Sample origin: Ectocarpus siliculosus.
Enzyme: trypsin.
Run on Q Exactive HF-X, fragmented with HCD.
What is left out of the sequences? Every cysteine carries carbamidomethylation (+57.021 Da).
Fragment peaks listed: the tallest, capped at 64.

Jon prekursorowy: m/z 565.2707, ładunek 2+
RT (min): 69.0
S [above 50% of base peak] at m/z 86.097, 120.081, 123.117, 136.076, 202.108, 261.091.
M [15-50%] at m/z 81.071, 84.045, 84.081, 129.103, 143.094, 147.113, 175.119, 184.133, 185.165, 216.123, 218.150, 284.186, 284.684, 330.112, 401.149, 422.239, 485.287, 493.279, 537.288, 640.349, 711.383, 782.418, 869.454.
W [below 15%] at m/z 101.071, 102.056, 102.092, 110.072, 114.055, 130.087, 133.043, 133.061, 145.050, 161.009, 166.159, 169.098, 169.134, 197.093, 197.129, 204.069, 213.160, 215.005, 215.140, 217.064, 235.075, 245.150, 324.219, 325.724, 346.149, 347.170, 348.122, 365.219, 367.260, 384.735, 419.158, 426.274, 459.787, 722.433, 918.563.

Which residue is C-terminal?
Lysine (K)

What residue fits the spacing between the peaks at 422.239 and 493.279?
Between the peaks lies a gap of 71.040, matching alanine (A), for which the residue mass is 71.037.

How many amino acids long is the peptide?
11 residues in total.

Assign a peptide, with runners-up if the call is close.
{"[Acetyl]-AM[Oxidation]SAAFAGFAK": 0.99}

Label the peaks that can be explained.
- 84.081: immonium K-NH3
- 114.055: b1
- 120.081: immonium F
- 129.103: y1-H2O
- 130.087: y1-NH3
- 147.113: y1
- 197.093: b2-CH4SO
- 218.150: y2
- 261.091: b2
- 330.112: b3-H2O
- 347.170: int(AFAG)
- 348.122: b3
- 365.219: y3
- 401.149: b4-H2O
- 419.158: b4
- 422.239: y4
- 493.279: y5
- 640.349: y6
- 711.383: y7
- 782.418: y8
- 869.454: y9

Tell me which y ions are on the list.
y1, y2, y3, y4, y5, y6, y7, y8 and y9.

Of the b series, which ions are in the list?
b1, b2, b3 and b4.